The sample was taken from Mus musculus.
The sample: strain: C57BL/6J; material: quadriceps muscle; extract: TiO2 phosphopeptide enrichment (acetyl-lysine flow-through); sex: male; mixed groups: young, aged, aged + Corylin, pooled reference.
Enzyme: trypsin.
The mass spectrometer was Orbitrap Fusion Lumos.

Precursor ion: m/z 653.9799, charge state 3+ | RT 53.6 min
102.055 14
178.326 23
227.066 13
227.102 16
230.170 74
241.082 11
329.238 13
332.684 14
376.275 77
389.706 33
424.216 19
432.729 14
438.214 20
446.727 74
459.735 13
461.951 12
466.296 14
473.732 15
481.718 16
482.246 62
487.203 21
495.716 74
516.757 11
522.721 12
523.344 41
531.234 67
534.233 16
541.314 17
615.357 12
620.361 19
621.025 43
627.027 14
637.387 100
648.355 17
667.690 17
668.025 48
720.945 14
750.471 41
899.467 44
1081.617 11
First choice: [TMT6plex]-VHS[Phospho]ENNAC[Methylthio]INFK[TMT6plex], near certain, 99%
Elemental formula: C75[13C]8H133N20[15N]2O26PS2
Theoretical neutral mass: 1958.9149 Da
Mass error: +1.5 ppm
Share of listed intensity explained: 67%
Species: Mus musculus
Annotated peaks:
102.055 14 imm. E
178.326 23 ?
227.066 13 ?
227.102 16 ?
230.170 74 cleaved tag
241.082 11 ?
329.238 13 b1
332.684 14 b4-H3PO4++
376.275 77 y1
389.706 33 b5-H3PO4++
424.216 19 ?
432.729 14 ?
438.214 20 ?
446.727 74 b6-H3PO4++
459.735 13 ?
461.951 12 ?
466.296 14 b2
473.732 15 ?
481.718 16 ?
482.246 62 b7-H3PO4++
487.203 21 b6-NH3++
495.716 74 b6++
516.757 11 ?
522.721 12 b7-NH3++
523.344 41 y2
531.234 67 b7++
534.233 16 ?
541.314 17 ?
615.357 12 ?
620.361 19 y3-NH3
621.025 43 ?
627.027 14 ?
637.387 100 y3
648.355 17 ?
667.690 17 ?
668.025 48 ?
720.945 14 ?
750.471 41 y4
899.467 44 y5
1081.617 11 ?